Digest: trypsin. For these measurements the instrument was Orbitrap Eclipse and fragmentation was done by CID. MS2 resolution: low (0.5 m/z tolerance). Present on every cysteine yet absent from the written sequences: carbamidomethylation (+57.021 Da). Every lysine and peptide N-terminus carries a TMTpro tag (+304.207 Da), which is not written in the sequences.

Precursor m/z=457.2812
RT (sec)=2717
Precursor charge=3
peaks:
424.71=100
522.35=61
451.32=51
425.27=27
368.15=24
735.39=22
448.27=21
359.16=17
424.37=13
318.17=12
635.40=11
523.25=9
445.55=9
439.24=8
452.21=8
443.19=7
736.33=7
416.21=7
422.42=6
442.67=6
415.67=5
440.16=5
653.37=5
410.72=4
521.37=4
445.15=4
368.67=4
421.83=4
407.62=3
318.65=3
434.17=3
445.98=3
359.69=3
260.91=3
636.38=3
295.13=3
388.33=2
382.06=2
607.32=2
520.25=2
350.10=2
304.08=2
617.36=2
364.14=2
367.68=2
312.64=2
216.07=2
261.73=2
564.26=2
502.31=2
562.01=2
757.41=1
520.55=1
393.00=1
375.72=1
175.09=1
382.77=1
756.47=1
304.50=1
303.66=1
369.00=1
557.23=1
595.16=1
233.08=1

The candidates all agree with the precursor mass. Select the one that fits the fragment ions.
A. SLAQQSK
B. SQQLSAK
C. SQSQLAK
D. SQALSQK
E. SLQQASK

C, sequence SQSQLAK.

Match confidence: 0.99
Fragment annotation:
y3^2+	318.17
b4-H2O^2+	359.16
b4^2+	368.15
b5^2+	424.71
y1	451.32
y1 isotope	452.21
b2	520.25
y2	522.35
y2 isotope	523.25
b3	607.32
y3	635.40
y3 isotope	636.38
b4	735.39
b4 isotope	736.33